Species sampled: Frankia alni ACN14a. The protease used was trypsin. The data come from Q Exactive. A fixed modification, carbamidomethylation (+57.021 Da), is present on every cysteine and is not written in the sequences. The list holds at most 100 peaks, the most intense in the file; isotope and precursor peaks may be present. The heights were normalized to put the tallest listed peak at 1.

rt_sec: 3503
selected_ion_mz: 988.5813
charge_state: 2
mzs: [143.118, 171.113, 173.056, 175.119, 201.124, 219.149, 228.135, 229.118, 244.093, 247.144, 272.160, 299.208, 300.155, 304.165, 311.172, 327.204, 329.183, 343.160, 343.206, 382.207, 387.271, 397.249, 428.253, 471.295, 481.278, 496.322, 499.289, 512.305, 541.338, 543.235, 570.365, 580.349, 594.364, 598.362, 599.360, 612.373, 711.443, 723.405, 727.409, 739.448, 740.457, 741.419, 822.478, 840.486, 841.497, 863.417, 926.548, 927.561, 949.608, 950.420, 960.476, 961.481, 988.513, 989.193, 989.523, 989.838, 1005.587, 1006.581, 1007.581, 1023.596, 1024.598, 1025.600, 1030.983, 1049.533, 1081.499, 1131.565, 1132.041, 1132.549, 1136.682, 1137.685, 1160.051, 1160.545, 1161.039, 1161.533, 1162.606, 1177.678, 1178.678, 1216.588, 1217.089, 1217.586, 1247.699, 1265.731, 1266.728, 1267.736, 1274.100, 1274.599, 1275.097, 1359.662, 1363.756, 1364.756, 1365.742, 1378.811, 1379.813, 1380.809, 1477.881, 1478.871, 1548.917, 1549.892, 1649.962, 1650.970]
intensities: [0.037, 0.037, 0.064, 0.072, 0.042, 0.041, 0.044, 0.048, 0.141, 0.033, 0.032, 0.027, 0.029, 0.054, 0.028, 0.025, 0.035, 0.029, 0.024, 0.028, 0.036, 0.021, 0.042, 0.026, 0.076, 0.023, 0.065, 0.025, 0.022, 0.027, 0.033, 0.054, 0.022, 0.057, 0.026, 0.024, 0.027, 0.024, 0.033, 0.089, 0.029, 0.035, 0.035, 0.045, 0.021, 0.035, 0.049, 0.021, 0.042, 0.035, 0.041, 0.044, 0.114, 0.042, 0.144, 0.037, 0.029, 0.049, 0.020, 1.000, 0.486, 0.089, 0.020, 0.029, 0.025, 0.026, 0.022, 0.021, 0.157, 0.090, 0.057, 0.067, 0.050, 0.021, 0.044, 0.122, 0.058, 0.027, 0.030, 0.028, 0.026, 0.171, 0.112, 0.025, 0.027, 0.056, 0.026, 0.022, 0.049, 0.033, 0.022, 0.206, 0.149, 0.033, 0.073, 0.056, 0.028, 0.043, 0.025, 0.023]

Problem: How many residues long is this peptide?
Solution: Number of residues: 21.

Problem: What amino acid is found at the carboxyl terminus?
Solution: R, that is, arginine.

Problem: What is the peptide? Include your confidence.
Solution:
* GLGVTAVIELPPAGTLAGIAR: 99%

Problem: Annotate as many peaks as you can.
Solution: {"143.12": "a2", "171.11": "b2", "175.12": "y1", "201.12": "int. VT", "228.14": "b3", "272.16": "int. VTA", "299.21": "a4", "327.20": "b4", "329.18": "int. GVTA", "428.25": "b5", "471.30": "a6", "481.28": "b6-H2O", "499.29": "b6", "512.31": "y11 2+", "570.37": "a7", "580.35": "b7-H2O", "598.36": "b7", "599.36": "b7 isotope", "711.44": "b8", "739.45": "y15 2+", "741.42": "y8-NH3", "822.48": "b9-H2O", "840.49": "b9", "841.50": "b9 isotope", "926.55": "y10", "1005.59": "y11-H2O", "1006.58": "y11-NH3", "1007.58": "y11-NH3 isotope", "1023.60": "y11", "1024.60": "y11 isotope", "1025.60": "y11 2nd isotope", "1136.68": "y12", "1137.69": "y12 isotope", "1247.70": "y13-H2O", "1265.73": "y13", "1266.73": "y13 isotope", "1267.74": "y13 2nd isotope", "1378.81": "y14", "1379.81": "y14 isotope", "1380.81": "y14 2nd isotope", "1477.88": "y15", "1478.87": "y15 isotope", "1548.92": "y16", "1649.96": "y17", "1650.97": "y17 isotope"}

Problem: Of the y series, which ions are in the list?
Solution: y1, y10, y11, y12, y13, y14, y15, y16 and y17.